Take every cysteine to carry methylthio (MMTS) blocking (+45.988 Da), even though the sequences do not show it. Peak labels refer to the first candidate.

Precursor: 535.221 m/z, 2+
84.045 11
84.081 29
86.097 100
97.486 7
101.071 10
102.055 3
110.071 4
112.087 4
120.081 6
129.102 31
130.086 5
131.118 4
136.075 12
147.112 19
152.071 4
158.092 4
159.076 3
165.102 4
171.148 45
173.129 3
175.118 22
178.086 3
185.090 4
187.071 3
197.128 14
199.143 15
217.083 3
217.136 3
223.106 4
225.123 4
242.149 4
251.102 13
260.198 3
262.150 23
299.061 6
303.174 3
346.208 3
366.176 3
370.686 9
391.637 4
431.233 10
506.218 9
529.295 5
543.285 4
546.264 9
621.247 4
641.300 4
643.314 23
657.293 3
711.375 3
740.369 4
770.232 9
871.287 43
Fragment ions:
E-H2O immonium	84.045
E immonium	102.055
R-NH3 immonium	112.087
y(1)-NH3	158.092
a(2)	171.148
y(1)	175.118
b(2)	199.143
y(2)	262.150
y(4)	506.218
y(5)	621.247
y(7)	871.287
Sequences that fit:
* VVTCDEDSR | good
Calculated mass: 1068.4216 Da; Protein's organism: Saccharomyces cerevisiae; Observed mass: 1068.427 Da

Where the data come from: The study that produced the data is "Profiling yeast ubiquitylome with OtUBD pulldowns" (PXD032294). The sample comes from Saccharomyces cerevisiae. The protein sample was treated with trypsin for digestion. The mass spectrometer was Q Exactive.